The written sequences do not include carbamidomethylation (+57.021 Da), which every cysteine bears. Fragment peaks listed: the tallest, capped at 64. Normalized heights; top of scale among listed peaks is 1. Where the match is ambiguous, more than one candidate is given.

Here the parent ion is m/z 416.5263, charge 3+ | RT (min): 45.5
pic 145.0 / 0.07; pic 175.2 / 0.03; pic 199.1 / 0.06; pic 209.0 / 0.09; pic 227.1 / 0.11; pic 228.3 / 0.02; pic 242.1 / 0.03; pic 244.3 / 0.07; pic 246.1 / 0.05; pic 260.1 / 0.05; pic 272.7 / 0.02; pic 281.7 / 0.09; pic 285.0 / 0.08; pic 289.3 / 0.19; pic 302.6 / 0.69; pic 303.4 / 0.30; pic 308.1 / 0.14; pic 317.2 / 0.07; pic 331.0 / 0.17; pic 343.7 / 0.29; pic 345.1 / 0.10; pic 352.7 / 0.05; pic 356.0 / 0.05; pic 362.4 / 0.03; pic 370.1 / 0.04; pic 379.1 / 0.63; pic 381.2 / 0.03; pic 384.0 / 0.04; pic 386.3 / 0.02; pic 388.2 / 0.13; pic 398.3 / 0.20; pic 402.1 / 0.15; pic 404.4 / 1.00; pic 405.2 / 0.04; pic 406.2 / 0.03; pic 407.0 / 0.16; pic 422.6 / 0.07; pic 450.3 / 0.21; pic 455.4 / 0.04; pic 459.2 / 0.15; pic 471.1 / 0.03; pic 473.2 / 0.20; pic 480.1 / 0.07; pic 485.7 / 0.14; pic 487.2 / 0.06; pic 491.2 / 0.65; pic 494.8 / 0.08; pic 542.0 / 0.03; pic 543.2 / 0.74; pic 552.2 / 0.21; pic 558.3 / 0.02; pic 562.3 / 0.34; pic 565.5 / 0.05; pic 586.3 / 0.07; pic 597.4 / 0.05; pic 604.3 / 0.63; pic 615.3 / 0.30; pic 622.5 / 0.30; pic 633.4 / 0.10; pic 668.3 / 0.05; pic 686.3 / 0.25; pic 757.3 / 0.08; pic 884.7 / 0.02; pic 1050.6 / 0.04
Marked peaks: y5 = 491.2; b10²⁺ = 379.1; y6 = 562.3; b8 = 615.3; b9²⁺ or y8-H2O²⁺ = 343.7; b9 = 686.3; y13²⁺ = 552.2; y11-H2O²⁺ = 450.3; b6 = 473.2; y3 = 289.3; b4 = 331.0; b5 = 402.1; y11²⁺ = 459.2; y12-H2O²⁺ = 485.7; b8²⁺ or y7-H2O²⁺ = 308.1; y9²⁺ = 388.2; y7 = 633.4; y6²⁺ = 281.7; b10 = 757.3; y12²⁺ = 494.8; y7²⁺ = 317.2; y5²⁺ = 246.1; y8²⁺ = 352.7; b8-H2O = 597.4; b3 = 260.1; b9-H2O = 668.3; y1 = 175.2; b3-H2O = 242.1
ID: GSDAAAAAAASDGGR [firm, 99%]
Mods: none | Explained intensity: 47% | Protein: Major ampullate spidroin 3B variant 1 (MaSp3B1, A0A8X6WL15) | Species: Trichonephila clavipes | Observed mass: 1246.557 Da

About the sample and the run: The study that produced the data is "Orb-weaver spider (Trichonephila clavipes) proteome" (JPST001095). The sample was taken from Trichonephila clavipes. The digestion used trypsin. Instrument: LTQ Orbitrap. Low-resolution MS/MS; allow 0.5 m/z on fragment masses.